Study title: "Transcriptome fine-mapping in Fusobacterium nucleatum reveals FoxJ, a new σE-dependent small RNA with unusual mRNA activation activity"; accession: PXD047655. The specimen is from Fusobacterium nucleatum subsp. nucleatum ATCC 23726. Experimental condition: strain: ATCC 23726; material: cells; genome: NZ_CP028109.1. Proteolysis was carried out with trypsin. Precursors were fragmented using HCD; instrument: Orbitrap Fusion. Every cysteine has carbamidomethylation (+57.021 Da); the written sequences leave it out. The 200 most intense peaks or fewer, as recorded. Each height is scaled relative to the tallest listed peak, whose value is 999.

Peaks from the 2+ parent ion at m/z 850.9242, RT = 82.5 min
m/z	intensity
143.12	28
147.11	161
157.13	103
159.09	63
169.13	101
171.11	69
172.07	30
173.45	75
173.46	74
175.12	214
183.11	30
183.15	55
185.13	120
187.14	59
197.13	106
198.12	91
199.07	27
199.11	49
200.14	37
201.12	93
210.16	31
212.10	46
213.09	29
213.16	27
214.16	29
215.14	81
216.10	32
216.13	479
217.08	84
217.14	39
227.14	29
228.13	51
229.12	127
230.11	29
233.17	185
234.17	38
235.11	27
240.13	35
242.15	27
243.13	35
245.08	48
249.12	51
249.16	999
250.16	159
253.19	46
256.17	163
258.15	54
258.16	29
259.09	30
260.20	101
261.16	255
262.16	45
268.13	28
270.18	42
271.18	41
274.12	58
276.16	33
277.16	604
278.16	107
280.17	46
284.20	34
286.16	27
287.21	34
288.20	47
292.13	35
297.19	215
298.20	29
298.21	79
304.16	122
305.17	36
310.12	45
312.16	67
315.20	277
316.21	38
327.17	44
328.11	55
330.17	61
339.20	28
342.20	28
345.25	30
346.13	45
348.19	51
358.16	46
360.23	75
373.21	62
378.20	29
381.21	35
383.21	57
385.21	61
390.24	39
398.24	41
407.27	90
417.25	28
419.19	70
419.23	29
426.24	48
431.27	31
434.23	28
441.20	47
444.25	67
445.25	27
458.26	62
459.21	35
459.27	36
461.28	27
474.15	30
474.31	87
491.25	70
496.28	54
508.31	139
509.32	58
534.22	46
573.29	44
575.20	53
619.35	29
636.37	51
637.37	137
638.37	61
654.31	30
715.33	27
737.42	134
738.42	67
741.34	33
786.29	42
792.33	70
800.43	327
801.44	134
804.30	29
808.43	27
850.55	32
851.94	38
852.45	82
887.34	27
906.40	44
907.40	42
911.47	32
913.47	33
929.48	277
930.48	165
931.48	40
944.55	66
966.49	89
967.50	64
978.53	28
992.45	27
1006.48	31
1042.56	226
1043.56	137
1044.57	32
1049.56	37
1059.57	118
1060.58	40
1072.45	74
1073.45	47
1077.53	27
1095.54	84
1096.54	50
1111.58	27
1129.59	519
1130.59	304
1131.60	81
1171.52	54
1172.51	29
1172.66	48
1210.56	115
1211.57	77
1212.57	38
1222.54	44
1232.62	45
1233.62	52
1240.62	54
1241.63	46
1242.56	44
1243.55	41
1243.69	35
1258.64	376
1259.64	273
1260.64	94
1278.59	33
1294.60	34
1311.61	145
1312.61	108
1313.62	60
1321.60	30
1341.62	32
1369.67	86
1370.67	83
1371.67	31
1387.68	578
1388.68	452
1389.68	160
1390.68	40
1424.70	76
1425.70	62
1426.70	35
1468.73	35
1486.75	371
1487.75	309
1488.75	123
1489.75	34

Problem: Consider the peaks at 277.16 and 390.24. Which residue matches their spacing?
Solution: Difference 113.08, in line with leucine or isoleucine (L/I) (residue mass 113.08).

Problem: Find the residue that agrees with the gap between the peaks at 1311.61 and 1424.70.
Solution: The residue matching the gap of 113.09 is leucine or isoleucine (L/I), residue mass 113.08.

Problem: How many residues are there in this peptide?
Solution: 14 residues in total.

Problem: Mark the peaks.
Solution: 147.11 is y1, 260.20 is y2, 407.27 is y3, 508.31 is y4, 636.37 is y5, 737.42 is y6, 966.49 is y8, 1095.54 is y9, 1210.56 is y10, 1311.61 is y11, 1424.70 is y12, 277.16 is b2, 390.24 is b3, 619.35 is y5-NH3, 1077.53 is y9-H2O, 249.16 is a2, 312.16 is internal LTD-H2O, 328.11 is internal TDE-H2O, 330.17 is internal LTD, 346.13 is internal TDE, 378.20 is internal YLT, 459.21 is internal LTDE, 474.15 is internal DEND, 250.16 is a2 13C, 278.16 is b2 13C, 509.32 is y4 13C, 738.42 is y6 13C, 967.50 is y8 13C, 1096.54 is y9 13C, 1211.57 is y10 13C, 1212.57 is y10 13C2, 1312.61 is y11 13C, 1313.62 is y11 13C2, 1425.70 is y12 13C, 1426.70 is y12 13C2

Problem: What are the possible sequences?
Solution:
1. IYLTDENDTQTFLK: 99%

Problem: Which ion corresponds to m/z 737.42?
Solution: m/z 737.42: y6, the last 6 residues (TQTFLK), charge 1+.

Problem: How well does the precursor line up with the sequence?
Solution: That is an error of +2.0 ppm, since the calculated m/z is 850.9225.

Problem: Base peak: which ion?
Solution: The peak at m/z 249.16 belongs to a2, i.e. the first 2 residues (IY), charge 1+, minus CO.

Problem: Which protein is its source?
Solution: Iron-sulfur cluster carrier protein (HMPREF0397_1077, D5RCZ2), residues 199 to 212.